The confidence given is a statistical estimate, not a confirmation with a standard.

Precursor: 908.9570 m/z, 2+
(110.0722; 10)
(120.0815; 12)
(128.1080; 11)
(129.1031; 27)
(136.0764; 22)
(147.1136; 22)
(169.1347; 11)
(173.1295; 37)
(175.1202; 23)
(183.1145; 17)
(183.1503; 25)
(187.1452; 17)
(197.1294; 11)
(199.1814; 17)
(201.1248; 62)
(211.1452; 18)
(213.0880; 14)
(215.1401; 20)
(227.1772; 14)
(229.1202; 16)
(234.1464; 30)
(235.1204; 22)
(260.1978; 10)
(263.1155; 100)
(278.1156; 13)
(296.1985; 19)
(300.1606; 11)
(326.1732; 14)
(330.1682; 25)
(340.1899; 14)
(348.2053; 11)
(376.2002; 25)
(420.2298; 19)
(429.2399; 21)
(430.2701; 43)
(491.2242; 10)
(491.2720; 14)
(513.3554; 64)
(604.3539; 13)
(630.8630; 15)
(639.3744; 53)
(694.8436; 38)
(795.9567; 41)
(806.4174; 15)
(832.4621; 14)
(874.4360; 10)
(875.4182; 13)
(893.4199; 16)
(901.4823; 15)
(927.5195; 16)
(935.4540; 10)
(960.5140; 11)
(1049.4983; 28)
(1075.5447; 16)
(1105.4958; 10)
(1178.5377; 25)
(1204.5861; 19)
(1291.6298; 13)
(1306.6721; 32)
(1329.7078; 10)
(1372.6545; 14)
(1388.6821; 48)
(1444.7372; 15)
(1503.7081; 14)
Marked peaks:
ion	m/z
y1 +K	147.1136
y2 +L	260.1978
y3 +C[Carbamidomethyl]	420.2298
y4 +A	491.2720
y5 +I	604.3539
y7 +SD	806.4174
y8 +E	935.4540
y9 +N	1049.4983
y10 +E	1178.5377
y11 +L	1291.6298
y12 +P	1388.6821
y12²⁺	694.8436
y13 +D	1503.7081
b2 +VT	201.1248
b4 +ID	429.2399
b6 +PL	639.3744
y1-H2O	129.1031
b2-H2O	183.1145
b3-H2O	296.1985
a2	173.1295
int IDP	326.1732
int TID	330.1682
int PLE	340.1899
Leading candidate: VTIDPLENESDIAC[Carbamidomethyl]LK, 99%
Mods: carbamidomethylation on C14; Formula: C77H129N19O29S; Theoretical neutral mass: 1815.8924 Da; Error: +3.9 ppm; Bonds covered: 13 of 15; Protein's organism: Candida albicans; Precursor neutral mass: 1815.899 Da; Order not shown by the fragments: V1-T2, S10-D11

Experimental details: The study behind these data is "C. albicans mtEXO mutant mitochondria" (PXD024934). The material is from Candida albicans. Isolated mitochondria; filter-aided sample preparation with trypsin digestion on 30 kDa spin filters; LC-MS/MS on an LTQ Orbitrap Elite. Recorded for this sample: material: isolated mitochondria; extract: FASP trypsin digest. Digestion of the proteins employed trypsin. Mass spectrometer: LTQ Orbitrap Elite. Fragmentation method: HCD.